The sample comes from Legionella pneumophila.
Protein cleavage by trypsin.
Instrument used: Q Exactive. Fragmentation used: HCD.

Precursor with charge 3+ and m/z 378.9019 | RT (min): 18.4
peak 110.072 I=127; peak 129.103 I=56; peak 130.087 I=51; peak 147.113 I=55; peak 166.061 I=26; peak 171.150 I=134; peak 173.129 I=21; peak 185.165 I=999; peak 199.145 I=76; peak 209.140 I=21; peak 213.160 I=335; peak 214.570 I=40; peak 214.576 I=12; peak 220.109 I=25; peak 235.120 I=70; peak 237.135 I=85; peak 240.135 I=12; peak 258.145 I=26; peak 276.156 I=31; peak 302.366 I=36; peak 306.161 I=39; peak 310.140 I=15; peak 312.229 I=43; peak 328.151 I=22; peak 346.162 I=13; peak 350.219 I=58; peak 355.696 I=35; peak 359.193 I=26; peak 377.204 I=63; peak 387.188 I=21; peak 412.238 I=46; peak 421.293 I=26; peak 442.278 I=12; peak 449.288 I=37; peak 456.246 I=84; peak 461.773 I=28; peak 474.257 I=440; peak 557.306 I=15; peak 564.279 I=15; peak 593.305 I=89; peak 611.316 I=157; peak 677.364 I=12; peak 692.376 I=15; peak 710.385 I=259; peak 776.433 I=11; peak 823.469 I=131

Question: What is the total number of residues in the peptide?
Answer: 10 residues in total.

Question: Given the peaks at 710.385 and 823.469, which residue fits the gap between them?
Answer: The separation is 113.084, consistent with leucine or isoleucine (L/I) at residue mass 113.084.

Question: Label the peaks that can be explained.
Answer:
mz,ion
185.17,a2
474.26,y4
213.16,b2
710.39,y6
611.32,y5
171.15,int. VV-CO
823.47,y7
110.07,immonium H
593.31,y5-H2O
237.14,int. VH
456.25,y4-H2O
199.15,int. VV
235.12,int. HP
377.20,y3
350.22,int. IVH
129.10,y1-H2O
147.11,y1
130.09,y1-NH3
412.24,y7 2+
312.23,b3
306.16,y5 2+
449.29,int. VIVH
355.70,y6 2+
276.16,y2
461.77,y8 2+
258.15,y2-H2O
359.19,y3-H2O
328.15,int. PTE
209.14,int. VH-CO
692.38,y6-H2O
310.14,int. PTE-H2O

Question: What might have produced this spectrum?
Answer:
1. LVVIVHPTEK, 0.99

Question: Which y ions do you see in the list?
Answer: y1, y2, y3, y4, y5, y6, y7 and y8.

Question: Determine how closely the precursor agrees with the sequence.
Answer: That is an error of +2.7 ppm, since the calculated m/z is 378.9009.

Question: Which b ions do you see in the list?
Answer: b2 and b3.

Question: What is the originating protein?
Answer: Small ribosomal subunit protein uS10 (rpsJ, Q5ZYP4), residues 74 to 83.